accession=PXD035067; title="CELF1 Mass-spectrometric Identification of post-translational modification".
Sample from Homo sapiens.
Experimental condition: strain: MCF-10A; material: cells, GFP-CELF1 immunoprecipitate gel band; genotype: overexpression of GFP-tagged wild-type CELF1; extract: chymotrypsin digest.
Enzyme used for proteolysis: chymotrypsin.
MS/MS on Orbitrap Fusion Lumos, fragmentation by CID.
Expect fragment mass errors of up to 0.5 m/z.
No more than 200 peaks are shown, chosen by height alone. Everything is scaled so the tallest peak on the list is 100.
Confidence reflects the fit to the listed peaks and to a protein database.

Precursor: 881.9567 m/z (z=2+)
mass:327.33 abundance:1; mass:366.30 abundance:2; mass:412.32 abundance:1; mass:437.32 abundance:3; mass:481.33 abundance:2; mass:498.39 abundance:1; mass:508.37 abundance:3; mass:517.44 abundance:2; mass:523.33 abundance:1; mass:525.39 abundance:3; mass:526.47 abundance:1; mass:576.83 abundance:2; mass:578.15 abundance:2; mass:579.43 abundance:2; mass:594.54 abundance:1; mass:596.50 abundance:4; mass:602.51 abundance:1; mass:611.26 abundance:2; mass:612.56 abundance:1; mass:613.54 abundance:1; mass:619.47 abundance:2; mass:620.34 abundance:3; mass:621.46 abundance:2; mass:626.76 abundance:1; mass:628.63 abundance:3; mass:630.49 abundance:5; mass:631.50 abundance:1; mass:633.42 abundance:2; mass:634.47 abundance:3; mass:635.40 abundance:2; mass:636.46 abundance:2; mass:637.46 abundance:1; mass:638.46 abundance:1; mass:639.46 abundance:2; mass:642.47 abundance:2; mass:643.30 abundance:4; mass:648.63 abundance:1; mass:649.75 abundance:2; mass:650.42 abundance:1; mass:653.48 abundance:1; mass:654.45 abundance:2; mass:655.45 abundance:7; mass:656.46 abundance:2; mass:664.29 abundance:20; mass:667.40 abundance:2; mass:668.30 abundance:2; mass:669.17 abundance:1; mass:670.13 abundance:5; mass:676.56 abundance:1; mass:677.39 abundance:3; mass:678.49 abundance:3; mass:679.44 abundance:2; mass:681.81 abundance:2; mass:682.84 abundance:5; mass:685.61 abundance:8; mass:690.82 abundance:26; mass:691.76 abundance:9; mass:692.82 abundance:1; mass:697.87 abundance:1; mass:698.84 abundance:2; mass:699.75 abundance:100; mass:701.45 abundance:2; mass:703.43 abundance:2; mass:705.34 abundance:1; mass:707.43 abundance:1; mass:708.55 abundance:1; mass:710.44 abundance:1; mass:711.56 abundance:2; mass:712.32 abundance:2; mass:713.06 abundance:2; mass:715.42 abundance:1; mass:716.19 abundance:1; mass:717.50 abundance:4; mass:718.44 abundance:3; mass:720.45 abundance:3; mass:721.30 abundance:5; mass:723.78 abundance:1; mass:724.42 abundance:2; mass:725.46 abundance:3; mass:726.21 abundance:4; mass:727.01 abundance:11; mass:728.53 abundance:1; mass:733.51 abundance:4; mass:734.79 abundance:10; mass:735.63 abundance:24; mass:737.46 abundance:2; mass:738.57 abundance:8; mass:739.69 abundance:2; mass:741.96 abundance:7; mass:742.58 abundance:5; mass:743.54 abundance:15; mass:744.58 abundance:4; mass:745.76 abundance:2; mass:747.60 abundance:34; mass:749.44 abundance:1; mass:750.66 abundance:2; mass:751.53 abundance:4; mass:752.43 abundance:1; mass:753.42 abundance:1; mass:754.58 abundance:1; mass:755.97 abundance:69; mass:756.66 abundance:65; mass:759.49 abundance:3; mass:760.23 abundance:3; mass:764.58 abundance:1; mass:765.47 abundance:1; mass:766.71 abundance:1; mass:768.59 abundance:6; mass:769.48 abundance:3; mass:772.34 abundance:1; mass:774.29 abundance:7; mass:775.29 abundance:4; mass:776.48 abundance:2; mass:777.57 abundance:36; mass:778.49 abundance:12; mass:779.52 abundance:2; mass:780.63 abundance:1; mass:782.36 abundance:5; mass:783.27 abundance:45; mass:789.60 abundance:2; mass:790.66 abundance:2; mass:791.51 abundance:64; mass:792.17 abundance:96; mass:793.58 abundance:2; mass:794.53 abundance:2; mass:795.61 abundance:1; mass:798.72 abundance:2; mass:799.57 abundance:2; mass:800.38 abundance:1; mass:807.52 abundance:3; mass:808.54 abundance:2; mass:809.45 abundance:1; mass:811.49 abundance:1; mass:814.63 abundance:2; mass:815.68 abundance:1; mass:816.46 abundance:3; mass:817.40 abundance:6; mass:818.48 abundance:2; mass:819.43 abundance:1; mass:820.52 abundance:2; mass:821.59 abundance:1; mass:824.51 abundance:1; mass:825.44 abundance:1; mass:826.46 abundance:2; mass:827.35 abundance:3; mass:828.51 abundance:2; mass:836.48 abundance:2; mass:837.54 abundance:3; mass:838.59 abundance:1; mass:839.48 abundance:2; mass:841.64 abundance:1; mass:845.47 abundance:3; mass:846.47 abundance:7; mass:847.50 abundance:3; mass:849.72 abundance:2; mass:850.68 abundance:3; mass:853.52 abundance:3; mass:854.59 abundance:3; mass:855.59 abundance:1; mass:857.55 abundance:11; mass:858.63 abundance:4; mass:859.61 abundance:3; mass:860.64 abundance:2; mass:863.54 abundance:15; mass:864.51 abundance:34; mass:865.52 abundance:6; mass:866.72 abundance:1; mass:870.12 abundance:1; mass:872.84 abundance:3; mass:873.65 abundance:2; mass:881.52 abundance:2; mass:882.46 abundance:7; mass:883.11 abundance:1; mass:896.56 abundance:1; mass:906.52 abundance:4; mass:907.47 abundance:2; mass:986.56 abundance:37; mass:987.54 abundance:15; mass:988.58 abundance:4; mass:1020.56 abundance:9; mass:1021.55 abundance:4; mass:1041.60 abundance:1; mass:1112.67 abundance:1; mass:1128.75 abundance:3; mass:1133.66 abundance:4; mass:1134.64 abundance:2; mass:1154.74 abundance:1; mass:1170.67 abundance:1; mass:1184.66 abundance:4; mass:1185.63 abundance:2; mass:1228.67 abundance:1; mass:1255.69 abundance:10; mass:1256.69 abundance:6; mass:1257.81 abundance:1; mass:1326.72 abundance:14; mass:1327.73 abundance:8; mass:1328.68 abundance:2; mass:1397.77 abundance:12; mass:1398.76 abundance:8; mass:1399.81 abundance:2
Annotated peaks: 366.30: y(3) +IAY | 437.32: y(4) +A | 508.37: y(5) +A | 777.57: y(8) +PTA | 906.52: y(9) +E | 1020.56: y(10) +N | 1133.66: y(11) +I | 630.49: b(5) | 743.54: b(6) +I | 857.55: b(7) +N | 986.56: b(8) +E | 1184.66: b(10) +PT | 1255.69: b(11) +A | 1326.72: b(12) +A | 1397.77: b(13) +A | 699.75: b(13)(2+) | 755.97: b(14)(2+) +I | 791.51: b(15)(2+) +A | 759.49: y(8)-H2O | 725.46: b(6)-H2O | 631.50: b(5) iso1 | 744.58: b(6) iso1 | 778.49: y(8) iso1 | 858.63: b(7) iso1 | 907.47: y(9) iso1 | 987.54: b(8) iso1 | 1021.55: y(10) iso1 | 1134.64: y(11) iso1 | 1185.63: b(10) iso1 | 1256.69: b(11) iso1 | 1327.73: b(12) iso1 | 1398.76: b(13) iso1
Leading candidate: NVM[Oxidation]RIINEPTAAAIAY (secure, 99%)
Mods: oxidation on M3; Elemental formula: C77H127N21O24S; Calculated mass: 1761.9084 Da; Cleavages seen: 10 of 15; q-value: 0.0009; Source protein: Endoplasmic reticulum chaperone BiP (HSPA5, P11021); Location: 194-209; Protein's organism: Homo sapiens